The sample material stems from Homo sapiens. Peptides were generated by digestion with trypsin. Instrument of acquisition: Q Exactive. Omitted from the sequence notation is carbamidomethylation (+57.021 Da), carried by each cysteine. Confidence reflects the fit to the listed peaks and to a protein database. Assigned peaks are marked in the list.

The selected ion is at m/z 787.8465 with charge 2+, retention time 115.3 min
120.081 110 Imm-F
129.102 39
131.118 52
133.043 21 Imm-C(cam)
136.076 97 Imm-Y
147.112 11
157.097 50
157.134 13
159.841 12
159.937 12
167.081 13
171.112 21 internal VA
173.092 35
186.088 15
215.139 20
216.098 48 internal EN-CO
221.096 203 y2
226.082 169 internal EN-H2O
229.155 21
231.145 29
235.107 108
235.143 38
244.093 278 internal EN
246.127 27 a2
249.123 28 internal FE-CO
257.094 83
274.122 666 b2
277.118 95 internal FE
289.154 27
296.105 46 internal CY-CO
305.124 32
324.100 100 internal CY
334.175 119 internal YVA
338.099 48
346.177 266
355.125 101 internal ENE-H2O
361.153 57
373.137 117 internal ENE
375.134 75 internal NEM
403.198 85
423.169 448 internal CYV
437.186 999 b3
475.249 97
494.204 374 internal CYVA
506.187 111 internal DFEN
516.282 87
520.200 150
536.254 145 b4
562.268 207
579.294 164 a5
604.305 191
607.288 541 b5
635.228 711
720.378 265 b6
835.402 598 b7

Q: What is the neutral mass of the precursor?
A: First m/z − 1.00728, then × 2: 1573.678 Da.

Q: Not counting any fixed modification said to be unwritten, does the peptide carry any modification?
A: No.

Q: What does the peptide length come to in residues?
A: The peptide has 13 residues.

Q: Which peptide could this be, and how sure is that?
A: LCYVALDFENEMA (confidence 0.99)

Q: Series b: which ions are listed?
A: b2, b3, b4, b5, b6 and b7.

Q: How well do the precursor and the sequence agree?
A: Since the calculated m/z is 787.8469, the error works out to -0.5 ppm.

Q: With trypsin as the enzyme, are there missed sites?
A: No missed sites.

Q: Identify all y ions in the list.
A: y2.